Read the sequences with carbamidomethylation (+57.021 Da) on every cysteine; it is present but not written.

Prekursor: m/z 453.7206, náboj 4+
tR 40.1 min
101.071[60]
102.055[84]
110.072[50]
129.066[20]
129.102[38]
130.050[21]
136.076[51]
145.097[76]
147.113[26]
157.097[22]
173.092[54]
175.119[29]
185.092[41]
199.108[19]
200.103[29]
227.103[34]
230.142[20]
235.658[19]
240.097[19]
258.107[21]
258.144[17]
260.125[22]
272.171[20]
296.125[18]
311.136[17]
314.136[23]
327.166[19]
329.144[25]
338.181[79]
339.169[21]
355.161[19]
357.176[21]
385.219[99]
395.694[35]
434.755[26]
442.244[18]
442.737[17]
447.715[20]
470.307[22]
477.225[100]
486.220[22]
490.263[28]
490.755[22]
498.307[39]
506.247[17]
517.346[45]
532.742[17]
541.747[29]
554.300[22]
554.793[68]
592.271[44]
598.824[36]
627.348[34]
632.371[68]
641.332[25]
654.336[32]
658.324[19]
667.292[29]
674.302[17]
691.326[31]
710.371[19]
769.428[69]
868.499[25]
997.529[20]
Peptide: HHQTYINNLNATEEK, 90%
Formula: C77H118N24O27
Theoretical neutral mass: 1810.8598 Da
Backbone bonds with an ion: 5 of 14
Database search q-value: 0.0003
Protein match: Superoxide dismutase (DPMN_013072, A0A9D4N6P8)
Protein positions: 54-68
Residues whose order the peaks leave open: H1-Y5, I6-N7, N8-L9, N10-A11, T12-E14
Fragment ions: {"102.055": "E immonium", "101.071": "Q immonium", "136.076": "Y immonium", "110.072": "H immonium", "129.102": "y1-18", "691.326": "y6", "667.292": "b5", "147.113": "y1", "486.220": "b4-18", "447.715": "b7^2+", "506.247": "y4", "674.302": "y6-17", "258.144": "y2-18"}
Probably co-isolated: TASPEQAQEVHDTLRK, charge 4, m/z 453.23; its peaks: b2 173.092, b3 260.125, b4 357.176, y4 517.346, y5 632.371, y6 769.428, y7 868.499

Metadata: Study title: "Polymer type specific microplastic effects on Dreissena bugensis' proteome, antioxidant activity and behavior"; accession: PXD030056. Sample source (organism): Dreissena rostriformis bugensis. Conditions of this sample: material: digestive gland. Proteolysis was carried out with trypsin. Tandem mass spectra were obtained on Q Exactive HF-X.